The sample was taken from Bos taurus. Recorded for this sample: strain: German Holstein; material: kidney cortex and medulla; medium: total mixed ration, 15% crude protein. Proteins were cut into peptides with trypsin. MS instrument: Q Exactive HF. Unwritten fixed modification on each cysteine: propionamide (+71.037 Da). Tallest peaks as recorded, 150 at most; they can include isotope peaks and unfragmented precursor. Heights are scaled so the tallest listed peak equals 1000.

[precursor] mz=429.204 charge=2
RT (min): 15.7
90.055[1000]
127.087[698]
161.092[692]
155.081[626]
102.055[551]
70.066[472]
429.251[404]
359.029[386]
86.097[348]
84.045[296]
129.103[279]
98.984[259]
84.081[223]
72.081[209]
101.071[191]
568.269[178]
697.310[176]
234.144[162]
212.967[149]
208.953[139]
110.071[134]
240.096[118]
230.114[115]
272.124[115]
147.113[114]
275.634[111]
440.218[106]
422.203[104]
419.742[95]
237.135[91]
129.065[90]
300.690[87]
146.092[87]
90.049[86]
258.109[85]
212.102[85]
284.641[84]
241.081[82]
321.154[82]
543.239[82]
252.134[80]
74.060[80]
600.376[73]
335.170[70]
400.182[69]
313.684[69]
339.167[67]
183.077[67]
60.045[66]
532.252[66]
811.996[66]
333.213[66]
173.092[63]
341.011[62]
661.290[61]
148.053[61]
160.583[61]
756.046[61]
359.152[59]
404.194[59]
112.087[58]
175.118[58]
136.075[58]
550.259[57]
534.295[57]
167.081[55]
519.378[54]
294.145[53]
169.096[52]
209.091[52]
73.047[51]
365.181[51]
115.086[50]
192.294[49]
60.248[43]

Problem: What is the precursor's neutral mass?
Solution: The value is 856.393 Da, the product of (m/z − 1.00728) and 2.

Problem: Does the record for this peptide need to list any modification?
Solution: The answer is no.

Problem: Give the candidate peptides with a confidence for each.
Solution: GPPSTQEAA
Confidence: almost certain, 99%

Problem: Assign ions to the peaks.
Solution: y1 +A at 90.06, y2 +A at 161.09, b2 +GP at 155.08, b3 +P at 252.13, b4 +S at 339.17, b5 +T at 440.22, b6 +Q at 568.27, b7 +E at 697.31, y3-18 at 272.12, y4-18 at 400.18, b4-18 at 321.15, b5-18 at 422.20, b6-18 at 550.26, a2 at 127.09, internal-TQ-18 at 212.10, internal-TQ at 230.11, internal-QE-18 at 240.10, internal-QE at 258.11, internal-PSTQE at 543.24, imm(S) at 60.05, imm(P) at 70.07, imm(T) at 74.06, imm(E-18) at 84.05, imm(Q) at 101.07, imm(E) at 102.06

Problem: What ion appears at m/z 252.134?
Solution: What appears at m/z 252.134 is b3, namely the first 3 residues (GPP), charge 1+.